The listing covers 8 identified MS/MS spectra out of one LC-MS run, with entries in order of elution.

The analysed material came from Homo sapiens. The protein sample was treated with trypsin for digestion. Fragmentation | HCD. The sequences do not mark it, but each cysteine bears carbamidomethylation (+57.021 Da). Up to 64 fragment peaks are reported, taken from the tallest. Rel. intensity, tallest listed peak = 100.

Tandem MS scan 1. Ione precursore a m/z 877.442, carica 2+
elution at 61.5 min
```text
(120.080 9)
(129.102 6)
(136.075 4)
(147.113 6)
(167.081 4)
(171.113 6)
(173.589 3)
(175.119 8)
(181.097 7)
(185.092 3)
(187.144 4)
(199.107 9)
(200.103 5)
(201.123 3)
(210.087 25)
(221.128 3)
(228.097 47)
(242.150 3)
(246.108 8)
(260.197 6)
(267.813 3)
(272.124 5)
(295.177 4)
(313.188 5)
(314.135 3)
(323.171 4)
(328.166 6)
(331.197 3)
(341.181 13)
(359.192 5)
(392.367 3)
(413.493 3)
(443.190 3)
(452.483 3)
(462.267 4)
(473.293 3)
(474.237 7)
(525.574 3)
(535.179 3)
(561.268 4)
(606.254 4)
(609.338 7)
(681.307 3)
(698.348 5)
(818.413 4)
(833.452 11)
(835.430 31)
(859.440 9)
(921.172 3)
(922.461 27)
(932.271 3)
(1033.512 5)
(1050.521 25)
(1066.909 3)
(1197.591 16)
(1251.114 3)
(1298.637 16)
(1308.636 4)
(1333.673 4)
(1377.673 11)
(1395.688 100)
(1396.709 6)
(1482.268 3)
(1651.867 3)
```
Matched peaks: [(175.119, "y1+ +R"), (462.267, "y4+ +SVT"), (609.338, "y5+ +F"), (835.430, "y7+ +PE"), (922.461, "y8+ +S"), (1050.521, "y9+ +Q"), (1197.591, "y10+ +F"), (1298.637, "y11+ +T"), (1395.688, "y12+ +P"), (698.348, "y12++"), (246.108, "b2+ +[+43.0058]-TT"), (359.192, "b3+ +L"), (1377.673, "y12-H2O+"), (228.097, "b2-H2O+"), (341.181, "b3-H2O+"), (331.197, "a3+"), (167.081, "internal SP-H2O"), (171.113, "internal PT-CO"), (181.097, "internal PT-H2O"), (185.092, "internal SP"), (199.107, "internal PT"), (201.123, "internal VT"), (314.135, "internal SPE"), (474.237, "internal PTFQ"), (561.268, "internal PTFQS"), (120.080, "F immonium")]
Putative peptide: [+43.0058]-TTLPTFQSPEFSVTR
Reliability: very high

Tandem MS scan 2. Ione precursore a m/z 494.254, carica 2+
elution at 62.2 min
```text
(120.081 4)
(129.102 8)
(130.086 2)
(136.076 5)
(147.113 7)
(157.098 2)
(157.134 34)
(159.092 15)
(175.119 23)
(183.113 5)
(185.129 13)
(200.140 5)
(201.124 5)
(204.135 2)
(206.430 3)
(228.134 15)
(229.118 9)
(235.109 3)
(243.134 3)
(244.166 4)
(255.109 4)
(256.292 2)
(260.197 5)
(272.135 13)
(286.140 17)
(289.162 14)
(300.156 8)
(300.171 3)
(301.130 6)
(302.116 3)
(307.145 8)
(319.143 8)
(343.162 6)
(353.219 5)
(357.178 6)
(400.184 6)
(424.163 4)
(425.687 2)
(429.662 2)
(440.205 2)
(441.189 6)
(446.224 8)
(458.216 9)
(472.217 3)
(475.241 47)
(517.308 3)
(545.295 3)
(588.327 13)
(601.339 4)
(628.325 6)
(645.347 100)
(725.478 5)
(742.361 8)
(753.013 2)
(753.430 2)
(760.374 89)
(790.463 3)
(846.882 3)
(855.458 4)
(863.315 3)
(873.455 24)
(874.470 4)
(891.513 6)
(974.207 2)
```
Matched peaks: [(175.119, "y1+ +R"), (289.162, "y2+ +N"), (475.241, "y3+ +W"), (588.327, "y4+ +L"), (645.347, "y5+ +G"), (760.374, "y6+ +D"), (873.455, "y7+ +L"), (228.134, "b2+ +[+43.0058]-AL"), (343.162, "b3+ +D"), (400.184, "b4+ +G"), (272.135, "y2-NH3+"), (458.216, "y3-NH3+"), (628.325, "y5-NH3+"), (742.361, "y6-H2O+"), (200.140, "a2+"), (201.124, "internal LD-CO"), (229.118, "internal LD"), (286.140, "internal LDG"), (300.171, "internal LW"), (301.130, "internal WN"), (472.217, "internal DGLW"), (159.092, "W immonium")]
Putative peptide: [+43.0058]-ALDGLWNR
Reliability: very high

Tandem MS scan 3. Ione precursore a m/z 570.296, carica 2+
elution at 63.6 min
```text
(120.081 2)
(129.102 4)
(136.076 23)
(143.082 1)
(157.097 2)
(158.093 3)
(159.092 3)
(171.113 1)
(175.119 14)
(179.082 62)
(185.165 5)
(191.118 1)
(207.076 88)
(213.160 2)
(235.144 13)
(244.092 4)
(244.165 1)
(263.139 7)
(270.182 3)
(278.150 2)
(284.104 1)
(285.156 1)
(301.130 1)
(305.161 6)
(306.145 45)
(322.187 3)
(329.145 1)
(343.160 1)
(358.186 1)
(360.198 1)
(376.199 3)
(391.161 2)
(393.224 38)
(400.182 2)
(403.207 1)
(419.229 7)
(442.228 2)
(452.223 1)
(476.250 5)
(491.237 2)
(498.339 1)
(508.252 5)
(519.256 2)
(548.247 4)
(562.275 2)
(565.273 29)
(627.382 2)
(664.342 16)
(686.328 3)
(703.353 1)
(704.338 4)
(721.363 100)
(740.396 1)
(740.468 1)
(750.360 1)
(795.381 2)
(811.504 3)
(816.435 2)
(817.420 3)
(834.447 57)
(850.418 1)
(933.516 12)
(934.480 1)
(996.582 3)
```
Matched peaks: [(175.119, "y1+ +R"), (322.187, "y2+ +F"), (393.224, "y3+ +A"), (508.252, "y4+ +D"), (565.273, "y5+ +G"), (664.342, "y6+ +V"), (721.363, "y7+ +G"), (834.447, "y8+ +I"), (933.516, "y9+ +V"), (207.076, "b1+ +[+43.0058]-Y"), (306.145, "b2+ +V"), (419.229, "b3+ +I"), (476.250, "b4+ +G"), (158.093, "y1-NH3+"), (305.161, "y2-NH3+"), (376.199, "y3-NH3+"), (548.247, "y5-NH3+"), (703.353, "y7-H2O+"), (704.338, "y7-NH3+"), (816.435, "y8-H2O+"), (817.420, "y8-NH3+"), (179.082, "a1+"), (278.150, "a2+"), (129.102, "internal GV-CO"), (157.097, "internal GV"), (171.113, "internal IG"), (185.165, "internal VI-CO"), (213.160, "internal VI"), (244.092, "internal GDA"), (270.182, "internal VIG"), (329.145, "internal GVGD"), (343.160, "internal VGDA"), (391.161, "internal GDAF"), (120.081, "F immonium"), (136.076, "Y immonium")]
Putative peptide: [+43.0058]-YVIGVGDAFR
Reliability: very high

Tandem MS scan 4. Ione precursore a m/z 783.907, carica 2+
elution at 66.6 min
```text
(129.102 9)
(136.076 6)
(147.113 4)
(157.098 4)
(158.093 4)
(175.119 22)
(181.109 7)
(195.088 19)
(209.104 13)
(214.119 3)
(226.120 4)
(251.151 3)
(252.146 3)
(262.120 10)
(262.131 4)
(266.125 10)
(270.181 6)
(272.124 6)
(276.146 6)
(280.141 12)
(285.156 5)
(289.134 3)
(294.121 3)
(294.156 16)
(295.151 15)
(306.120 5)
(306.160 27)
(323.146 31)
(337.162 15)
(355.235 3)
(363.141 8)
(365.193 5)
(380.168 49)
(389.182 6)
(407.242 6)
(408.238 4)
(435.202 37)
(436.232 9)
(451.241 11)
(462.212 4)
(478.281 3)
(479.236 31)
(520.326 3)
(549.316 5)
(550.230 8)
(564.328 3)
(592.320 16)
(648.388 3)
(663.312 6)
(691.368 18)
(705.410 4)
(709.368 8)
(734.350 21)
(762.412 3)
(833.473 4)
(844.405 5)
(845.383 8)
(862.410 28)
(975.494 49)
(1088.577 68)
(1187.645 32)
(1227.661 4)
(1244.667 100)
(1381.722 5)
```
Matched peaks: [(175.119, "y1+ +R"), (306.160, "y2+ +M"), (435.202, "y3+ +E"), (550.230, "y4+ +D"), (663.312, "y5+ +L"), (734.350, "y6+ +A"), (862.410, "y7+ +Q"), (975.494, "y8+ +L"), (1088.577, "y9+ +L"), (1187.645, "y10+ +V"), (1244.667, "y11+ +G"), (1381.722, "y12+ +H"), (691.368, "y12++"), (323.146, "b3+ +[+43.0058]-AAH"), (380.168, "b4+ +G"), (479.236, "b5+ +V"), (592.320, "b6+ +L"), (705.410, "b7+ +L"), (289.134, "y2-NH3+"), (844.405, "y7-H2O+"), (845.383, "y7-NH3+"), (158.093, "a2+"), (295.151, "a3+"), (451.241, "a5+"), (564.328, "a6+"), (129.102, "internal GV-CO"), (157.098, "internal GV"), (181.109, "internal AH-CO"), (195.088, "internal HG"), (209.104, "internal AH"), (266.125, "internal AHG"), (270.181, "internal GVL"), (294.156, "internal HGV"), (355.235, "internal LLQ"), (365.193, "internal AHGV"), (407.242, "internal HGVL")]
Putative peptide: [+43.0058]-AAHGVLLQALDEMR
Reliability: very high

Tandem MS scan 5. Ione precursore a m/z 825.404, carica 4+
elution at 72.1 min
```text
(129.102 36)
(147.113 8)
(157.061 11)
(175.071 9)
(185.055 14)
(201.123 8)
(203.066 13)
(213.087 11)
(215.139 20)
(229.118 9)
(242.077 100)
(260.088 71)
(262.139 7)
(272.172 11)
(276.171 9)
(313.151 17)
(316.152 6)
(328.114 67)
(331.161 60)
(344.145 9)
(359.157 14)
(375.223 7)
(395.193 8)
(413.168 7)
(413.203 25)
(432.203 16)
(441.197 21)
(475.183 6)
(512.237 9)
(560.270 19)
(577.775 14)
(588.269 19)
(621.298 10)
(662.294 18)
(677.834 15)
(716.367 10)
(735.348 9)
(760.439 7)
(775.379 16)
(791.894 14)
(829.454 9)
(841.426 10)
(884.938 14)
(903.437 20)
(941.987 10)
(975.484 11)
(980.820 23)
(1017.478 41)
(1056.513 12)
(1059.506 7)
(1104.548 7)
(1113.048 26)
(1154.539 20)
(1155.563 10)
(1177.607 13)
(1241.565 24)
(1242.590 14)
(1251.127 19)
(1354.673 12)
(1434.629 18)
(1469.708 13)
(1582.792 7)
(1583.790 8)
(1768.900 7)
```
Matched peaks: [(272.172, "y2+ +PR"), (432.203, "y3+ +C"), (662.294, "y5+ +TE"), (775.379, "y6+ +L"), (903.437, "y7+ +Q"), (1017.478, "y8+ +N"), (1154.539, "y9+ +H"), (577.775, "y9++"), (1241.565, "y10+ +S"), (621.298, "y10++"), (1354.673, "y11+ +L"), (677.834, "y11++"), (735.348, "y12++ +D"), (791.894, "y13++ +L"), (841.426, "y14++ +V"), (884.938, "y15++ +S"), (1056.513, "y18++ +DDL"), (1113.048, "y19++ +L"), (980.820, "y25+++"), (203.066, "b2+ +N[+0.9840]S"), (260.088, "b3+ +G"), (359.157, "b4+ +V"), (1104.548, "y19-NH3++"), (1583.790, "y28-NH3++"), (185.055, "b2-H2O+"), (242.077, "b3-H2O+"), (175.071, "a2+"), (331.161, "a4+"), (201.123, "internal LS"), (213.087, "internal PD"), (215.139, "internal LT"), (229.118, "internal DI"), (276.171, "internal FK"), (316.152, "internal DLS"), (328.114, "internal PDD"), (344.145, "internal DDI"), (441.197, "internal PDDI"), (588.269, "internal PDDIF"), (716.367, "internal PDDIFK")]
Putative peptide: N[+0.9840]SGVPDDIFKLDDLSVLDLSHNQLTECPR
Reliability: very high

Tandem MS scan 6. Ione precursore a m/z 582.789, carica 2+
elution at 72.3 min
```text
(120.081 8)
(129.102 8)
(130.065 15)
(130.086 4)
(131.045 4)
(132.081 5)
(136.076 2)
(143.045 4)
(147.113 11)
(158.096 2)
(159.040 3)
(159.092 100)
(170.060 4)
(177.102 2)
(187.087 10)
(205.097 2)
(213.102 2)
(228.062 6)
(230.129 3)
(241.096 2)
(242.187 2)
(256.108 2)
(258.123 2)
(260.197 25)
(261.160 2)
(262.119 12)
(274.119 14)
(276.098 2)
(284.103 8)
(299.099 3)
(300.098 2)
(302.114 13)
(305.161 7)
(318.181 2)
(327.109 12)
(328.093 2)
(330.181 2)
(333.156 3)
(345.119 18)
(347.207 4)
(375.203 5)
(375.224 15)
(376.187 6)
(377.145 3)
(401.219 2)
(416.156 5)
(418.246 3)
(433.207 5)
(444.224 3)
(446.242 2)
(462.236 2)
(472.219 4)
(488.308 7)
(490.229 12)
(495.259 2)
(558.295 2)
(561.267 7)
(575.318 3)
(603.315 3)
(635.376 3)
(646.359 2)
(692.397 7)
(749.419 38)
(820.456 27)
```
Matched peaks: [(147.113, "y1+ +K"), (260.197, "y2+ +L"), (375.224, "y3+ +D"), (488.308, "y4+ +L"), (635.376, "y5+ +F"), (692.397, "y6+ +G"), (749.419, "y7+ +G"), (820.456, "y8+ +A"), (159.040, "b1+ +[+43.0058]-D"), (345.119, "b2+ +W"), (416.156, "b3+ +A"), (129.102, "y1-H2O+"), (130.086, "y1-NH3+"), (242.187, "y2-H2O+"), (495.259, "y9-NH3++"), (327.109, "b2-H2O+"), (131.045, "a1+"), (177.102, "internal GF-CO"), (205.097, "internal GF"), (230.129, "internal WA-CO"), (258.123, "internal WA"), (261.160, "internal FL"), (262.119, "internal GGF"), (318.181, "internal GFL"), (333.156, "internal AGGF"), (375.203, "internal GGFL"), (376.187, "internal FLD"), (433.207, "internal GFLD"), (120.081, "F immonium"), (159.092, "W immonium")]
Putative peptide: [+43.0058]-DWAGGFLDLK
Reliability: very high

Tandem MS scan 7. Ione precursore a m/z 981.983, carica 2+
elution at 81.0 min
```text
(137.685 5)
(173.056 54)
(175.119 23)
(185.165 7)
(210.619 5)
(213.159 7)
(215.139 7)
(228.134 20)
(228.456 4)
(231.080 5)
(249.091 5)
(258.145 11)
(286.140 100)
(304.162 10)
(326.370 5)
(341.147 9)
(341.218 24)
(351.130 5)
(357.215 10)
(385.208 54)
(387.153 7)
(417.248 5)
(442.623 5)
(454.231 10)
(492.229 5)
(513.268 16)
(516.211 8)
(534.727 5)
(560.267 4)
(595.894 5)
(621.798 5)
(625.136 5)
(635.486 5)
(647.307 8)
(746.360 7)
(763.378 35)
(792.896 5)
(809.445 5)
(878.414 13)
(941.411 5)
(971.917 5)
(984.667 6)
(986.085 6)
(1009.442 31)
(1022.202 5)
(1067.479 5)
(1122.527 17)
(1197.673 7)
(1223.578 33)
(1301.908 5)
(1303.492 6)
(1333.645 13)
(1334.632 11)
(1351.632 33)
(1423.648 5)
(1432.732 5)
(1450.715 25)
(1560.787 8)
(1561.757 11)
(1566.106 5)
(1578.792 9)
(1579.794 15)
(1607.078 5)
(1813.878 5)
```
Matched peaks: [(175.119, "y1+ +R"), (304.162, "y2+ +E"), (417.248, "y3+ +L"), (763.378, "y6+ +NMT"), (878.414, "y7+ +D"), (1009.442, "y8+ +M"), (1122.527, "y9+ +L"), (1223.578, "y10+ +T"), (1351.632, "y11+ +Q"), (1450.715, "y12+ +V"), (173.056, "b1+ +[+43.0058]-E"), (286.140, "b2+ +L"), (385.208, "b3+ +V"), (513.268, "b4+ +Q"), (746.360, "y6-NH3+"), (1333.645, "y11-H2O+"), (1561.757, "y13-NH3+"), (258.145, "a2+"), (357.215, "a3+"), (185.165, "internal LV-CO"), (213.159, "internal LV"), (215.139, "internal TL"), (228.134, "internal VQ"), (341.218, "internal LVQ")]
Putative peptide: [+43.0058]-ELVQVQTLMDNMTLER
Reliability: very high

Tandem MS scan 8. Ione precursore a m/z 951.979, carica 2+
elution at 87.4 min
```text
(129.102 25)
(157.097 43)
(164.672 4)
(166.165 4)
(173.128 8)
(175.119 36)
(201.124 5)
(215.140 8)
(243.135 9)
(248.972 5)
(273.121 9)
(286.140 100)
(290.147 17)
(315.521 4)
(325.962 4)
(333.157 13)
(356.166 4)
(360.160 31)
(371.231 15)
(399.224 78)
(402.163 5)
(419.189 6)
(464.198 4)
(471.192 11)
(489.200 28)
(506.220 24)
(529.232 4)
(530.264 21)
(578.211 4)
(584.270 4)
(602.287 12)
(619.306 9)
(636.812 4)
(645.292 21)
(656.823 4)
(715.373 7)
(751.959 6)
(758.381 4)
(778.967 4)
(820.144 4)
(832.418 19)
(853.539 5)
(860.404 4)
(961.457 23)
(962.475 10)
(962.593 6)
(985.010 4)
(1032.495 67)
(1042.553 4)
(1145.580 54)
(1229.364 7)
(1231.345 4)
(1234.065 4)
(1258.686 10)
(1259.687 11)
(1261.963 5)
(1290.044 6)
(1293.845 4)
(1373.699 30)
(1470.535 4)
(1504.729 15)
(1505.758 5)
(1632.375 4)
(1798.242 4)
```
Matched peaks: [(175.119, "y1+ +R"), (290.147, "y2+ +D"), (419.189, "y3+ +E"), (506.220, "y4+ +S"), (619.306, "y5+ +L"), (832.418, "y7+ +NV"), (961.457, "y8+ +E"), (1032.495, "y9+ +A"), (1145.580, "y10+ +I"), (1373.699, "y12+ +DI"), (1504.729, "y13+ +M"), (157.097, "b1+ +[+43.0058]-L"), (286.140, "b2+ +E"), (399.224, "b3+ +L"), (530.264, "b4+ +M"), (645.292, "b5+ +D"), (758.381, "b6+ +I"), (273.121, "y2-NH3+"), (402.163, "y3-NH3+"), (489.200, "y4-NH3+"), (129.102, "a1+"), (371.231, "a3+"), (173.128, "internal LS-CO"), (201.124, "internal LS"), (215.140, "internal EL-CO"), (243.135, "internal EL"), (360.160, "internal LMD")]
Putative peptide: [+43.0058]-LELMDIIAENVLSEDR
Reliability: very high